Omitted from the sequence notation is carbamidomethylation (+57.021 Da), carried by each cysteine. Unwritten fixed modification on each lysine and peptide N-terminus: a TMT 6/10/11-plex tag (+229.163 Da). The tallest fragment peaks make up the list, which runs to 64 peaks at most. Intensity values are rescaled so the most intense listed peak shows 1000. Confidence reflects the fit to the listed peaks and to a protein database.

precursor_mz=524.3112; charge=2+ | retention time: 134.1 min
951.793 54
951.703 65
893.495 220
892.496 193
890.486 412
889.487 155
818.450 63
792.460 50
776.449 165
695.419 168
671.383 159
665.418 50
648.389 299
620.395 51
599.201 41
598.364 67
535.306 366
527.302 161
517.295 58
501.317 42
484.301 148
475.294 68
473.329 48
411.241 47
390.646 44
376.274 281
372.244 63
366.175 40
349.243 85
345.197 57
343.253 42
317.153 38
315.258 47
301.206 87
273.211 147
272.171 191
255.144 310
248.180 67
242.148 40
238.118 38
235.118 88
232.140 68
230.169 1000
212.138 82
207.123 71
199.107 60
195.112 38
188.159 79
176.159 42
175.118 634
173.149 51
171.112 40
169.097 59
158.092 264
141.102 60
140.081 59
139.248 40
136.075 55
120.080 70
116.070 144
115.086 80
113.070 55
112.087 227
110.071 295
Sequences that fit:
* FGTLQPR - very likely
Calculated mass: 1046.6076 Da | Error: +0.3 ppm | Intensity explained: 46% | Protein match: Protein Flattop homolog (CFAP126, A8IVJ1) | Location: 41-47 | Protein's organism: Chlamydomonas reinhardtii | Observed mass: 1046.608 Da | Order taken from the database: G2-T3
Ion assignments:
112.087 imm R-NH3
120.080 imm F
158.092 y1-NH3
175.118 y1
230.169 cleaved tag
255.144 y2-NH3
272.171 y2
349.243 a1
517.295 b3-H2O
535.306 b3
620.395 a4
648.389 b4
671.383 y6
776.449 b5

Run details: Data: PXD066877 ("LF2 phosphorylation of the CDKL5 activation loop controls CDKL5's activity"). Species: Chlamydomonas reinhardtii. Recorded for this sample: method: TMT 6-plex, Q Exactive Plus. Enzymatic digestion was performed using trypsin. Fragmentation mode: HCD.